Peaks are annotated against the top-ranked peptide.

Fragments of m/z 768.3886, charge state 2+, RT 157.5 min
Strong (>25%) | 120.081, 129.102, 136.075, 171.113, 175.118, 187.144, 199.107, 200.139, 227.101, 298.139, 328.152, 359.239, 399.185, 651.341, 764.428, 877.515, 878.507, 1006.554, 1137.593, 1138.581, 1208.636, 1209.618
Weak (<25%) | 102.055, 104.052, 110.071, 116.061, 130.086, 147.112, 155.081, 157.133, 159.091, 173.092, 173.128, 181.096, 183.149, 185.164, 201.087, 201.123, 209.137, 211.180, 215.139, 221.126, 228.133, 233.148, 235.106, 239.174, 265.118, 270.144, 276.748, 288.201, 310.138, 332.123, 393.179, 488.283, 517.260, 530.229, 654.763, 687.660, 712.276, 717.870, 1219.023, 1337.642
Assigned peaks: 102.055 immonium E; 104.052 immonium M; 136.075 immonium Y; 171.113 a2; 173.092 int EA-CO; 175.118 y1; 181.096 b2-H2O; 199.107 b2; 201.087 int EA; 227.101 int PE; 288.201 y2; 298.139 int PEA; 310.138 b3-H2O; 328.152 b3; 359.239 y3; 399.185 b4; 488.283 y4; 530.229 b5; 651.341 y5; 717.870 y12 2+; 764.428 y6; 877.515 y7; 1006.554 y8; 1137.593 y9; 1208.636 y10
First choice: TPEAMELLYEALR (0.99)
Chemical formula: C68H110N16O22S
Precursor error: -4.9 ppm
Backbone bonds with an ion: 12 of 12
Precursor neutral mass: 1534.763 Da
Order not fixed by the main ion series: none

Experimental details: Digestion enzyme: trypsin. The peptide ions were fragmented by HCD; the mass spectrometer was Q Exactive.